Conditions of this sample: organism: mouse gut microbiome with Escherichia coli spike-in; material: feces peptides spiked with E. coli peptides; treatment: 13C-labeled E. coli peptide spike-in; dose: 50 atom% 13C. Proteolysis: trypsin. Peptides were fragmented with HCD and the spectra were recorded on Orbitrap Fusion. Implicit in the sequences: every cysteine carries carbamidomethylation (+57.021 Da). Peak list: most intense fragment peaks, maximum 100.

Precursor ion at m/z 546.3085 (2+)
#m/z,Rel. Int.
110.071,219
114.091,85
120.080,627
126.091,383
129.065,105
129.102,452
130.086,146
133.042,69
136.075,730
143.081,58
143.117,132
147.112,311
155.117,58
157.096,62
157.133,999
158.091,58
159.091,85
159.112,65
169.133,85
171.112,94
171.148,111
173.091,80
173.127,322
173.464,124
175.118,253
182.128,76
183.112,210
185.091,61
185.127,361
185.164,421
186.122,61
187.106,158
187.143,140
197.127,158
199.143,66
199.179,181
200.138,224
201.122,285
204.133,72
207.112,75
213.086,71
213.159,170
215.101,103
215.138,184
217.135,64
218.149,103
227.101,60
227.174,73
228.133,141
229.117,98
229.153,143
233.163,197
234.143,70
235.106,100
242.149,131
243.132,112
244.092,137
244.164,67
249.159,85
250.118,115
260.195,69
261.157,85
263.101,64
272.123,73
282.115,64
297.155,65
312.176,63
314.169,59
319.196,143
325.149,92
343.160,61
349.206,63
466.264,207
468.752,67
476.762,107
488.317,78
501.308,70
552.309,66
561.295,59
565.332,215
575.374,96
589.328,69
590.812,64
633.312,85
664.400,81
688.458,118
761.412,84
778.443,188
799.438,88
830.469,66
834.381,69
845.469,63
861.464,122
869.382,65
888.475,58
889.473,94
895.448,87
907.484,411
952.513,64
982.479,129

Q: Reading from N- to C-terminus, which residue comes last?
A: Lysine (K).

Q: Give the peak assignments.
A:
immonium F 120.080
y1-H2O 129.102
y1-NH3 130.086
y1 147.112
a2 157.133
b2 185.127
y2-H2O 200.138
y2-NH3 201.122
y2 218.149
b3 314.169
y3 319.196
internal-ENV-H2O 325.149
internal-ENV 343.160
y4 466.264
y5 565.332
y6 664.400
y7-NH3 761.412
y7 778.443
y8-H2O 889.473
y8 907.484

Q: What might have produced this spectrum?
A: AIENVVFTAK (firm)

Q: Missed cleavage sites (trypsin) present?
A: Count: 0.

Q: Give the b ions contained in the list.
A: b2 and b3.

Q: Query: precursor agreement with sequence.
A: That is an error of +0.2 ppm, since the calculated m/z is 546.3084.

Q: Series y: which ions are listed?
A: y1, y2, y3, y4, y5, y6, y7 and y8.